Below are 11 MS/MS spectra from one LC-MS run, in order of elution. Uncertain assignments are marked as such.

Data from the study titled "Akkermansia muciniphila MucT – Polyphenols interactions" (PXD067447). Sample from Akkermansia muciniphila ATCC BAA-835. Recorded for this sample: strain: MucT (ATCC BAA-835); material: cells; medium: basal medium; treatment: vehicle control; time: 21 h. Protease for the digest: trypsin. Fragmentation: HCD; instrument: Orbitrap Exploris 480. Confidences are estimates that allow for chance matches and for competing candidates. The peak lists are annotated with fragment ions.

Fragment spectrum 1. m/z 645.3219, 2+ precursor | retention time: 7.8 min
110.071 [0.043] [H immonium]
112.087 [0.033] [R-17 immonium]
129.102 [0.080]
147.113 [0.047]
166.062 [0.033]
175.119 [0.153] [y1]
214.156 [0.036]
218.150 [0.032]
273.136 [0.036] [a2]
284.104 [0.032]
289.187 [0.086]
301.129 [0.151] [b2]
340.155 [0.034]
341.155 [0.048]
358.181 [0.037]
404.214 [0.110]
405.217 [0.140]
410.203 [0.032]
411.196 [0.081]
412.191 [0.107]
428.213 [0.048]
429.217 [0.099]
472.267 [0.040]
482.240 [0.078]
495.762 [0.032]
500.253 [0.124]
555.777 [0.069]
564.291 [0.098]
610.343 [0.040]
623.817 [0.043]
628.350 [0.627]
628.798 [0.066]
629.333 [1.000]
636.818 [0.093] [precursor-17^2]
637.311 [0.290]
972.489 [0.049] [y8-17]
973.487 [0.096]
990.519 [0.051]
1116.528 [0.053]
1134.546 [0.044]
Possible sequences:
1. YHNNLETSRR: 0.60
Measured neutral mass: 1288.629 Da

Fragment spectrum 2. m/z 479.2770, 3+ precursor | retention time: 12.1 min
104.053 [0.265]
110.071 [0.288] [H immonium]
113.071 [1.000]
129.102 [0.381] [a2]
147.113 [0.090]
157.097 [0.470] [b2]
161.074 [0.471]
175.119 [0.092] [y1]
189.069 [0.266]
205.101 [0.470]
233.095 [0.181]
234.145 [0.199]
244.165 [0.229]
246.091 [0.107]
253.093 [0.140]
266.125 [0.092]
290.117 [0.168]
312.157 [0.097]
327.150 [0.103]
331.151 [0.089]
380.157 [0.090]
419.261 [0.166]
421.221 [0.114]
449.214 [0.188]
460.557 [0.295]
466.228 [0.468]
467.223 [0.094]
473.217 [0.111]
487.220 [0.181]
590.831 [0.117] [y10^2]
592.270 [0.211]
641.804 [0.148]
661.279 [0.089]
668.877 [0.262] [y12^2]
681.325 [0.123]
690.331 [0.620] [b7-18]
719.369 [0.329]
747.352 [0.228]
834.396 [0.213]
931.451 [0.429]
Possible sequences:
1. VGVSNHNLAQIKR: 0.90
Organism: Akkermansia muciniphila | Measured neutral mass: 1434.809 Da

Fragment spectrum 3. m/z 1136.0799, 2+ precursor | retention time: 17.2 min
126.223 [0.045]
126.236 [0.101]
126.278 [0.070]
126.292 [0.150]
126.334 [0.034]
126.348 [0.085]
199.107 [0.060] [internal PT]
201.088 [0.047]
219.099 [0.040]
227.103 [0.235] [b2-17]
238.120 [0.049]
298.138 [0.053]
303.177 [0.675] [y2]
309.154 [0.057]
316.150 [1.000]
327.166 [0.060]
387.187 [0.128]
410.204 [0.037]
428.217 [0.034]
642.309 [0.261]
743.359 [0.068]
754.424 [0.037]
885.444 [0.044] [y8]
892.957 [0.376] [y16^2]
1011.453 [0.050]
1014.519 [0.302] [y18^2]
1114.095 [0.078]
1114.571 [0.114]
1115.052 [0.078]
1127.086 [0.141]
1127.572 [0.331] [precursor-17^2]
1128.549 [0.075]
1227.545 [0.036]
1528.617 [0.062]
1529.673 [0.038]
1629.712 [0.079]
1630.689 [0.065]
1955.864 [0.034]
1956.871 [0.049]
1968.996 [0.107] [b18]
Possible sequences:
1. KDKDGNWVTSVRPTTPADQR: 0.60
Measured neutral mass: 2270.145 Da
Looks chimeric with: YSNKSEETASETAETPASAPEA (2+), giving y2 219.099, y3 316.150, y4 387.187, y7 642.309, y8 743.359

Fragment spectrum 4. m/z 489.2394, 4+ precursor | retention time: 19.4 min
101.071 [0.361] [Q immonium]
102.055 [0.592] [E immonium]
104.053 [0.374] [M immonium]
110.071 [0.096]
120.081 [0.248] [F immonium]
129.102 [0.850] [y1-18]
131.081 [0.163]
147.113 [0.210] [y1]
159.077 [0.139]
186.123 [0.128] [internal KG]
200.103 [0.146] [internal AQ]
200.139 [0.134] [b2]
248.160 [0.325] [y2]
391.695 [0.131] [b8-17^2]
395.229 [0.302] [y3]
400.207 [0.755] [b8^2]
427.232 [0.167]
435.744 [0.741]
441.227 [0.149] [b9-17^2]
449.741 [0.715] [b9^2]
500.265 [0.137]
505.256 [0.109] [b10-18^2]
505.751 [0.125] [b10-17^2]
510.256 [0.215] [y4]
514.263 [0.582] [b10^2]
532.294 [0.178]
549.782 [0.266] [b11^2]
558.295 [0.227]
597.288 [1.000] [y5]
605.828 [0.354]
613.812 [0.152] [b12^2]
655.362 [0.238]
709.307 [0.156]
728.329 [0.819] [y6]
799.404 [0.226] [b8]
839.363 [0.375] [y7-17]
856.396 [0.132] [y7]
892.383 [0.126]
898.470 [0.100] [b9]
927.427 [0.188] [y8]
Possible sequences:
1. AKKGQGDNVEAQMSDFTK: 0.99
Organism: Akkermansia muciniphila | Measured neutral mass: 1952.928 Da

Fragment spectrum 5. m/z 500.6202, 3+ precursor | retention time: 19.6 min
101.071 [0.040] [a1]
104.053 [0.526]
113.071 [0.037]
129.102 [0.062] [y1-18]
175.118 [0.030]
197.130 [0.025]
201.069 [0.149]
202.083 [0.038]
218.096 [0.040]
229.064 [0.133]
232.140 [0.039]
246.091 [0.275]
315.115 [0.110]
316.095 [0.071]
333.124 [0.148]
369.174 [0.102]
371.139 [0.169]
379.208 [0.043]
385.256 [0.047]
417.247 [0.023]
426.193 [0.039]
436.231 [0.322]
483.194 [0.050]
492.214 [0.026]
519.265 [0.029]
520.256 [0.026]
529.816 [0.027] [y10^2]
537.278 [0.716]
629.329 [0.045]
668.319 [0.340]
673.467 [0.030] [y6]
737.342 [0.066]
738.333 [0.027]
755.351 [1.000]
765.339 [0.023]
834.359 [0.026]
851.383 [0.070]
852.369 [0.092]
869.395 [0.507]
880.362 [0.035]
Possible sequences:
1. QLAEGEAQATLLKK: 0.60
Measured neutral mass: 1498.839 Da
Looks chimeric with: MNSMTGFGR (2+), giving y1 175.118, y2 232.140, b2 246.091, b3 333.124, y3 379.208, y4 436.231, y5 537.278, y6 668.319, y7 755.351, y8 869.395

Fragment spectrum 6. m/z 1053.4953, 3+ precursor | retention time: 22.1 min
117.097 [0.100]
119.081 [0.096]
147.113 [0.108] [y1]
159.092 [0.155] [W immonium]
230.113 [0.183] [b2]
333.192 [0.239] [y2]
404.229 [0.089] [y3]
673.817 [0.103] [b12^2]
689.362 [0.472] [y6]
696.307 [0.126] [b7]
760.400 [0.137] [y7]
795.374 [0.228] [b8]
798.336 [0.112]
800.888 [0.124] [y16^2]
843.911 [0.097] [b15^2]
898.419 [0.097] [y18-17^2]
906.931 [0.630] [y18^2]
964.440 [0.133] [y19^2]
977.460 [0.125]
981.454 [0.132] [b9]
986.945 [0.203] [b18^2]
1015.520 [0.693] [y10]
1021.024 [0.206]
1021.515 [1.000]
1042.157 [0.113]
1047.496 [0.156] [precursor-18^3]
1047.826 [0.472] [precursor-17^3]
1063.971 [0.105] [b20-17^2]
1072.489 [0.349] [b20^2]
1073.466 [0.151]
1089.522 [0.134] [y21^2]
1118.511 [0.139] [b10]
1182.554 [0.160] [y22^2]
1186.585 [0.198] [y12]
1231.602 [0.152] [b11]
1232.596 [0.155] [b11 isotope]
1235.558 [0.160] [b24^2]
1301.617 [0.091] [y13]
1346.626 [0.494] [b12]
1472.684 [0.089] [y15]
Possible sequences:
1. TQSAGNHVWHIDPDKGNDGNPGTAPSTAWK: 0.99
Organism: Akkermansia muciniphila | Measured neutral mass: 3157.464 Da

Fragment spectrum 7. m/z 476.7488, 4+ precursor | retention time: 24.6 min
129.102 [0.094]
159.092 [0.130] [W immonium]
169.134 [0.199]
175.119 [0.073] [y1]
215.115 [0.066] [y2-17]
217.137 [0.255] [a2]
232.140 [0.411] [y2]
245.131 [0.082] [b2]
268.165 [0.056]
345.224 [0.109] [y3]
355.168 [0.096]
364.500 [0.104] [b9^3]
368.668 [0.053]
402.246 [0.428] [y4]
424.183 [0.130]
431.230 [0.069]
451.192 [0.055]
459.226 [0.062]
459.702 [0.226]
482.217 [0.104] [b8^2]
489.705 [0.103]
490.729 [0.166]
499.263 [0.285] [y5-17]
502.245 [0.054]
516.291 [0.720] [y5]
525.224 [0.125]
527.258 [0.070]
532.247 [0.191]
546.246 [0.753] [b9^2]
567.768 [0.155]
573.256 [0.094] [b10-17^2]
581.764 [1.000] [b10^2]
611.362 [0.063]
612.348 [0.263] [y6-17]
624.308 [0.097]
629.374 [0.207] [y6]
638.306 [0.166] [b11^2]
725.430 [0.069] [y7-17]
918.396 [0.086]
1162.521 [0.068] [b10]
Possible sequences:
1. LMWSHGHNQAIINGIGR: 0.99
Organism: Akkermansia muciniphila | Measured neutral mass: 1902.966 Da

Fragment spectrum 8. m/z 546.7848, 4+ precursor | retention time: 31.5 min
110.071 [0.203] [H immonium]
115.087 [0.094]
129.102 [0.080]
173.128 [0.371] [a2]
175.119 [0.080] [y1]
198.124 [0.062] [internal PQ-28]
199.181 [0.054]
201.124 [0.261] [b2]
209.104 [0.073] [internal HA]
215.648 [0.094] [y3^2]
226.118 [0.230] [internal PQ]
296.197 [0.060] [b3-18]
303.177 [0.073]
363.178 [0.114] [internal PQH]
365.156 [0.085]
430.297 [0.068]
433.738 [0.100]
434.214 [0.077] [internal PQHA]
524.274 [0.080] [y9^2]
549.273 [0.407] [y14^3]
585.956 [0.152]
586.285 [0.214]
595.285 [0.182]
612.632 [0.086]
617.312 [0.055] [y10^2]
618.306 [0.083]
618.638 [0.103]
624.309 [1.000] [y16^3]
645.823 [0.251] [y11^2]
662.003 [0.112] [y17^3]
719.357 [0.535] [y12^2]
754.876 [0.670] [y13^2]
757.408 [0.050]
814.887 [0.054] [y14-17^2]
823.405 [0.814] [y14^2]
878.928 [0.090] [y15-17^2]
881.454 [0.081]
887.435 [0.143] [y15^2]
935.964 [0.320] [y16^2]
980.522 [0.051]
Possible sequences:
1. ISIPQHAFGWCGIQTDRVR: 0.99
Organism: Akkermansia muciniphila | Measured neutral mass: 2183.110 Da

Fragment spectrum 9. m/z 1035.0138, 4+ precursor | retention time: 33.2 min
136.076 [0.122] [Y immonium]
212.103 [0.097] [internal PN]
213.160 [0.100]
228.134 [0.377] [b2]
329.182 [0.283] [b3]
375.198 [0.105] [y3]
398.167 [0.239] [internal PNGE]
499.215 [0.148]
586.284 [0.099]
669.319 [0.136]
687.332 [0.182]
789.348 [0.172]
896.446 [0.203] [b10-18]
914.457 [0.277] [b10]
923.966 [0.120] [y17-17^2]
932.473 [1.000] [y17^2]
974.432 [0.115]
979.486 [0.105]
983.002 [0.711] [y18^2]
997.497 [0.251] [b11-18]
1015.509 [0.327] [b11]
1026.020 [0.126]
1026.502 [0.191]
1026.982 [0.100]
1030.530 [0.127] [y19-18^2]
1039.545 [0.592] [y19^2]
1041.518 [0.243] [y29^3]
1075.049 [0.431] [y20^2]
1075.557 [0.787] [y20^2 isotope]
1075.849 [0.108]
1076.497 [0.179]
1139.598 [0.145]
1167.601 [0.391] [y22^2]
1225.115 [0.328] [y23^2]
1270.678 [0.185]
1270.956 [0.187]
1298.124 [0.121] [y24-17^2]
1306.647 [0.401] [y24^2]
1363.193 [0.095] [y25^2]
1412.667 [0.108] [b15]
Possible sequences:
1. VQTPSGGSTVTPNGEIYDGQALTPGEVGISYVMRKGDNNK: 0.90
Organism: Akkermansia muciniphila | Measured neutral mass: 4136.026 Da

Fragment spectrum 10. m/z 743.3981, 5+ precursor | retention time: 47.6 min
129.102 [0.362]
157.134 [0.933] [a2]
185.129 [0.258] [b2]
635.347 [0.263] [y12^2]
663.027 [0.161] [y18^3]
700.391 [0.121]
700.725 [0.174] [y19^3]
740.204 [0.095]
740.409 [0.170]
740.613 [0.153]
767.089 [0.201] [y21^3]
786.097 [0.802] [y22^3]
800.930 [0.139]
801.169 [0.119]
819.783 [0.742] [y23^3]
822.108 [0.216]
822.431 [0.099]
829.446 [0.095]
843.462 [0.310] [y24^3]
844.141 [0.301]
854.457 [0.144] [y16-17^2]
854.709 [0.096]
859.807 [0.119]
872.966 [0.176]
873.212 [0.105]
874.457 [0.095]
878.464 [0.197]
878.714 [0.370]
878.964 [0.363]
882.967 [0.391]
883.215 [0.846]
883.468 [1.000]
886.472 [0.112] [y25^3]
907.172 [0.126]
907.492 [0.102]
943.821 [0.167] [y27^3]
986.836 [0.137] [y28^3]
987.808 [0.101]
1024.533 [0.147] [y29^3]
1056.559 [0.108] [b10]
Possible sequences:
1. AIDTLKLEGDEATGAQIVYRAVEAPLRQLACNAGR: 0.90
Organism: Akkermansia muciniphila | Measured neutral mass: 3711.954 Da

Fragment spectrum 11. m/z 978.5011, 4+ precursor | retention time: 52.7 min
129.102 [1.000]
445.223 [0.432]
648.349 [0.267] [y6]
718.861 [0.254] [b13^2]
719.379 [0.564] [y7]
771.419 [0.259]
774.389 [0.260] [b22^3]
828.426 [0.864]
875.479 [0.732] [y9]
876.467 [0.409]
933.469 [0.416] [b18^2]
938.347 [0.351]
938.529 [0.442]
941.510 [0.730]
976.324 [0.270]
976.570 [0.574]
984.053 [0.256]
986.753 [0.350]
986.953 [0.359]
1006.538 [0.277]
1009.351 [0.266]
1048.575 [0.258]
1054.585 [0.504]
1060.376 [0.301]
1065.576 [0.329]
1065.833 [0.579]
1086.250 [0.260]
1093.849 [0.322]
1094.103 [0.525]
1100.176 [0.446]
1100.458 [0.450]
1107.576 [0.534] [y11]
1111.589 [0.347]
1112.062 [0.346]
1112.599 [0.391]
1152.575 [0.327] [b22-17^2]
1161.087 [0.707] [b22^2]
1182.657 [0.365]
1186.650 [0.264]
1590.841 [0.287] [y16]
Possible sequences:
1. QVHLDELTRSDAAPAFGGIENVPTTAITMGVATIMGAR: 0.60
Measured neutral mass: 3909.975 Da